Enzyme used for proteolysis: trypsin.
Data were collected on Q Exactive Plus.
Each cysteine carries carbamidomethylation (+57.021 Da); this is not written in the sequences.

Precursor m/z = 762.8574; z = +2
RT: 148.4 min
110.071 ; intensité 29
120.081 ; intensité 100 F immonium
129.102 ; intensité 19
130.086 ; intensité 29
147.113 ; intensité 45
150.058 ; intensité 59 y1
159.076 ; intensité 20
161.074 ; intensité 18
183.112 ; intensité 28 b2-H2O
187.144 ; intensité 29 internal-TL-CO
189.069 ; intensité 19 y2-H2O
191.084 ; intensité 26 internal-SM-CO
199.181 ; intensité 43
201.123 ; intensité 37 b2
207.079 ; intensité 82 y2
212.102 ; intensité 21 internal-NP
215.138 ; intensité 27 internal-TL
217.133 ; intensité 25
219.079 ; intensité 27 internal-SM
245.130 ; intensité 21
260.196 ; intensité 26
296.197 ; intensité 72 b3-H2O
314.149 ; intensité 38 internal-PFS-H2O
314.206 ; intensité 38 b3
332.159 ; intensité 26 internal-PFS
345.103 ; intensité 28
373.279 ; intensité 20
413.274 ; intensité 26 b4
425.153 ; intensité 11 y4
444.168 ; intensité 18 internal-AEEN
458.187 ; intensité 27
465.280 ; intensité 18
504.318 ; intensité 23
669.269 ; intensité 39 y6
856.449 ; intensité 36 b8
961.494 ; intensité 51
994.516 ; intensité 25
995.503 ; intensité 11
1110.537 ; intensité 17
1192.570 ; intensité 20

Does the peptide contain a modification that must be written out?
None.

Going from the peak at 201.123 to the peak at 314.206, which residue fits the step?
A difference of 113.083 is observed; it matches leucine or isoleucine (L/I), residue mass 113.084.

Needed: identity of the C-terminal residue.
M (methionine).

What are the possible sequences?
VTLVAEENPFSMGM (prob. 99%)

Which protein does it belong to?
Scinderin (Scin, Q60604), residues 263 to 276.

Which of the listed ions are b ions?
b2, b3, b4 and b8.

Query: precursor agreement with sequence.
The calculated value is m/z 762.8573, and the resulting error is +0.2 ppm.